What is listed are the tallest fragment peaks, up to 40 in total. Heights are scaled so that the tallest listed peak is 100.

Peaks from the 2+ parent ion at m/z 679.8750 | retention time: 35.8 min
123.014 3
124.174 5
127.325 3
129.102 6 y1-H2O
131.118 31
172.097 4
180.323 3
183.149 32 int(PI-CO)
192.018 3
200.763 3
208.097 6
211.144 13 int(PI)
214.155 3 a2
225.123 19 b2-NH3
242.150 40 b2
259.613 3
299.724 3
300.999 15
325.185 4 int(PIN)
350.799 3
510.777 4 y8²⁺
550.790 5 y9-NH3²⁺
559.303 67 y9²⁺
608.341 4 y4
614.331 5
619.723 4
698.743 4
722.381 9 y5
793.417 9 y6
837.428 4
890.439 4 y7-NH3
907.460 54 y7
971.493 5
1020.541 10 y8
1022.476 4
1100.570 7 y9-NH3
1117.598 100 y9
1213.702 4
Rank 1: LQPINANK(+72.02)NFK
Reliability: highly likely
Not ruled out: none found
Modifications: lactylation on K8; Chemical formula: C61H99N17O18; Theoretical neutral mass: 1357.7354 Da; Precursor error: +0.0 ppm; Bond coverage: 6 of 10; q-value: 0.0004; Measured neutral mass: 1357.735 Da; Order not shown by the fragments: L1-Q2, K8-K11

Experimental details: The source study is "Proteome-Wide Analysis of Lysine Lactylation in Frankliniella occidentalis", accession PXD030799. Sample: Frankliniella sp. BIOUG14947-G11. Recorded for this sample: material: whole insect; extract: anti-lactyllysine immunoaffinity enrichment. Enzymatic digestion was performed using trypsin. The measurements used Q Exactive HF as the mass spectrometer and HCD for fragmentation.